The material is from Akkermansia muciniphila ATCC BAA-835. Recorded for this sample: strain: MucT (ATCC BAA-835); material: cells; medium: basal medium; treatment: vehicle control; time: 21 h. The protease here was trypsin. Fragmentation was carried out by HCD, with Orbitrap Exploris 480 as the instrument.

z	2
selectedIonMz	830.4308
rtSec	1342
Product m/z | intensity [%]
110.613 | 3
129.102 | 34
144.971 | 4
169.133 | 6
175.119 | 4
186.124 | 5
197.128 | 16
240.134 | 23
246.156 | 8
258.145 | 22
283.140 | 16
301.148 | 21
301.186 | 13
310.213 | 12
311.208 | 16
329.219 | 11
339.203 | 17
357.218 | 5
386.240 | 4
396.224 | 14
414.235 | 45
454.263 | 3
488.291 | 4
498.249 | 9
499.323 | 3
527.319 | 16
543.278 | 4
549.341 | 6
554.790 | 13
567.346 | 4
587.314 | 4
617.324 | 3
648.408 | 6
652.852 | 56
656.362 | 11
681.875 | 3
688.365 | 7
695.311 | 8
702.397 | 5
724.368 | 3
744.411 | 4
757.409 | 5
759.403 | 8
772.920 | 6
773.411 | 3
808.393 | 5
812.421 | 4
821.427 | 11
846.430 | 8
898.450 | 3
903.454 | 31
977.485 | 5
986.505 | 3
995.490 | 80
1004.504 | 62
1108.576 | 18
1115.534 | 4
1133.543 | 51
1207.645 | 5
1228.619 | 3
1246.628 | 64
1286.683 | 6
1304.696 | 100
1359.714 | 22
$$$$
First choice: DGKILETGSAAELEAR
Confidence: 0.99
Monoisotopic mass: 1658.8475 Da
Intensity explained: 44%
Protein match: Amidohydrolase (Amuc_1688, B2UM62)
Taxon: Akkermansia muciniphila
Precursor neutral mass: 1658.847 Da
Order taken from the database: E12-E14
Matched peaks:
y(1): 175.119
internal GK: 186.124
y(2): 246.156
b(3)-H2O: 283.140
b(3): 301.148
a(4): 386.240
b(4)-H2O: 396.224
b(4): 414.235
a(5): 499.323
b(5): 527.319
y(5): 617.324
b(6): 656.362
y(6): 688.365
y(14)++: 744.411
b(7): 757.409
y(7): 759.403
y(15)++: 772.920
parent-H2O++: 821.427
y(8): 846.430
y(9): 903.454
y(10): 1004.504
y(11)-H2O: 1115.534
y(11): 1133.543
y(12)-H2O: 1228.619
y(12): 1246.628
y(13): 1359.714